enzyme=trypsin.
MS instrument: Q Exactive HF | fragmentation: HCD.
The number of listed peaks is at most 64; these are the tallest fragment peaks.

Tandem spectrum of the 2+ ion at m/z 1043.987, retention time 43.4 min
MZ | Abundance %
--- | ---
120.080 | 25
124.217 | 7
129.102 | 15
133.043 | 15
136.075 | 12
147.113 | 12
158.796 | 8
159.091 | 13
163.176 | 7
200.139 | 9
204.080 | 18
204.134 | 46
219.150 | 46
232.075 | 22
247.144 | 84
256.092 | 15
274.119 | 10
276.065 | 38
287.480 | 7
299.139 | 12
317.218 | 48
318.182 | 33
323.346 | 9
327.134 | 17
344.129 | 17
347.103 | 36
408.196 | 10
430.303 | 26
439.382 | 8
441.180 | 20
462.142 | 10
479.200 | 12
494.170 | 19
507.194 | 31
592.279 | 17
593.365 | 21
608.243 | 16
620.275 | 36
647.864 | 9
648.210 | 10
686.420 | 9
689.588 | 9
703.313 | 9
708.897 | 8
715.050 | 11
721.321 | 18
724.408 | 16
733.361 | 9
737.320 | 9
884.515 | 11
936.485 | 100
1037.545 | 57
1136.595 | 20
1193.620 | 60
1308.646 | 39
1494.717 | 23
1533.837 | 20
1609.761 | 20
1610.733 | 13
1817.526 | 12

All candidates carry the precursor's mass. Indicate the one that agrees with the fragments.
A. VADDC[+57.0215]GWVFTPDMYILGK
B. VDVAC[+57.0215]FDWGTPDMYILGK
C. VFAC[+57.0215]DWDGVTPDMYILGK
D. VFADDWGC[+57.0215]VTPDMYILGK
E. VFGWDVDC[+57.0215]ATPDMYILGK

The answer is VFAC[+57.0215]DWDGVTPDMYILGK, option C. Totals of matched b and y ions: 8 for A, 8 for B, 15 for C, 11 for D and 9 for E.

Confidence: almost certain, 99%
Assigned peaks:
m/z 120.080: immonium F
m/z 129.102: y1-H2O
m/z 133.043: immonium C(cam)
m/z 136.075: immonium Y
m/z 147.113: y1
m/z 159.091: immonium W
m/z 204.080: internal AC[+57.0215]-CO
m/z 204.134: y2
m/z 219.150: a2
m/z 232.075: internal AC[+57.0215]
m/z 247.144: b2
m/z 276.065: internal C[+57.0215]D
m/z 317.218: y3
m/z 318.182: b3
m/z 344.129: internal PDM
m/z 347.103: internal AC[+57.0215]D
m/z 408.196: internal MYI
m/z 430.303: y4
m/z 462.142: internal C[+57.0215]DW
m/z 494.170: internal FAC[+57.0215]D
m/z 507.194: internal PDMY
m/z 593.365: y5
m/z 620.275: internal PDMYI
m/z 724.408: y6
m/z 733.361: internal PDMYIL
m/z 936.485: y8
m/z 1037.545: y9
m/z 1136.595: y10
m/z 1193.620: y11
m/z 1308.646: y12
m/z 1494.717: y13
m/z 1609.761: y14